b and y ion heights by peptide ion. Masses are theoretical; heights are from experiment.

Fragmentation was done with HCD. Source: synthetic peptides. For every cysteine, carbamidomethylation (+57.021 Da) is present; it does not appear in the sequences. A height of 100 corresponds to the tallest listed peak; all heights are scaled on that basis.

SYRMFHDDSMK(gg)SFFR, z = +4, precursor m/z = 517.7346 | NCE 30
175.1190 12 y1
235.1315 2 y3^2+
278.6476 2 y4^2+
322.1874 26 y2
399.7165 5 y5^2+
407.2037 3 b3
411.6894 9 b6^2+
469.2029 8 b7^2+
469.2558 38 y3
504.8835 5 b11^3+
508.7527 2 y7^2+
526.7164 31 b8^2+
533.8942 2 b12^3+
554.5781 5 y12^3+
556.2878 100 y4
566.2662 2 y8^2+
570.2324 69 b9^2+
635.7526 22 b10^2+
685.3126 9 b5
756.8215 2 b11^2+
798.4257 5 y5
822.3716 5 b6
937.3985 2 b7
1052.4254 2 b8
1139.4575 2 b9
1270.4979 1 b10

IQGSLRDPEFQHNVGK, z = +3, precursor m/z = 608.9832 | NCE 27
147.1128 1 y1
204.1343 2 y2
242.1499 14 b2
303.2027 1 y3
415.2194 2 y7^2+
417.2456 2 y4
528.2671 21 y9^2+
554.3045 3 y5
682.3631 2 y6
720.3731 3 y12^2+
761.8735 2 b13^2+
763.8892 4 y13^2+
770.4155 11 b7
792.3999 100 y14^2+
811.4077 2 b14^2+
829.4315 3 y7
839.9185 3 b15^2+
856.4291 25 y15^2+
996.5109 2 b9
1055.5269 3 y9

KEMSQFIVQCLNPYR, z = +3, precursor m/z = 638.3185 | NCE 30
175.1190 15 y1
218.1212 6 y3^2+
258.1448 2 b2
275.1426 2 y4^2+
338.1823 4 y2
376.1758 11 b6^2+
389.1853 6 b3
411.7000 6 y6^2+
432.7178 13 b7^2+
435.2350 68 y3
475.7293 7 y7^2+
482.2520 2 b8^2+
525.2635 6 y8^2+
546.2813 7 b9^2+
549.2780 71 y4
604.2759 39 b5
626.2966 15 b10^2+
662.3621 53 y5
751.3444 100 b6
822.3927 95 y6
864.4284 75 b7
950.4512 91 y7
963.4968 34 b8
1049.5197 51 y8
1091.5554 11 b9
1162.6038 2 y9
1251.5861 3 b10